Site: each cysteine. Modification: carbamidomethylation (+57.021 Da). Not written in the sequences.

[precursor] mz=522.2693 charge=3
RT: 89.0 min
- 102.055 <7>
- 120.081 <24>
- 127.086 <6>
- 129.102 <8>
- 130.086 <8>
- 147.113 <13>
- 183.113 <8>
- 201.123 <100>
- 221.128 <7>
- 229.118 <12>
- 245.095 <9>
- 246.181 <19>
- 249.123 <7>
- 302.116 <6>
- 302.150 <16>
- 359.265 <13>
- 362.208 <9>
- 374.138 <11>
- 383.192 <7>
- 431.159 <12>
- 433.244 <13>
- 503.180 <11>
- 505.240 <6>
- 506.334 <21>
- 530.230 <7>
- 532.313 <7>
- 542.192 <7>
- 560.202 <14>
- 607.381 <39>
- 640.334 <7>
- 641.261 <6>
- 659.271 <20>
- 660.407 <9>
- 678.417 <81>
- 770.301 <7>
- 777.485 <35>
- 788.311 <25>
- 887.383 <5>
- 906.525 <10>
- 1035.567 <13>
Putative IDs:
- DLGPM(+15.99)EEVATFLVK (confidence 99%)
Modified residues: oxidation on M5
Error: +0.4 ppm
Explained intensity: 90%
Bonds covered: 12 of 13
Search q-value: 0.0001
From protein: PsbP C-terminal domain-containing protein (KIW84_066365, A0A9D4WJD8)
Protein positions: 138-151
Precursor neutral mass: 1563.786 Da
Residues the ladder does not order: D1-L2
Ion assignments: 102.055 [immonium E], 120.081 [immonium F], 129.102 [y1-H2O+], 130.086 [y1-NH3+], 147.113 [y1+], 201.123 [a2+], 221.128 [TF-CO internal], 229.118 [b2+], 245.095 [PM(+15.99) internal], 246.181 [y2+], 249.123 [TF internal], 302.116 [GPM(+15.99) internal], 359.265 [y3+], 362.208 [TFL internal], 374.138 [PM(+15.99)E internal], 383.192 [b4+], 431.159 [GPM(+15.99)E internal], 433.244 [ATFL internal], 503.180 [PM(+15.99)EE internal], 506.334 [y4+], 530.230 [b5+], 607.381 [y5+], 640.334 [y11++], 641.261 [b6-H2O+], 659.271 [b6+], 660.407 [y6-H2O+], 678.417 [y6+], 770.301 [b7-H2O+], 777.485 [y7+], 788.311 [b7+], 887.383 [b8+], 906.525 [y8+], 1035.567 [y9+]

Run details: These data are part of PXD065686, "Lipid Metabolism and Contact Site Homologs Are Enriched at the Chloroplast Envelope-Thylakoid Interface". Organism: Lathyrus oleraceus. Conditions of this sample: material: chloroplast membrane fraction; extract: sucrose gradient membrane fraction, in-gel tryptic digest. The protease here was trypsin. Data were collected on Orbitrap Eclipse.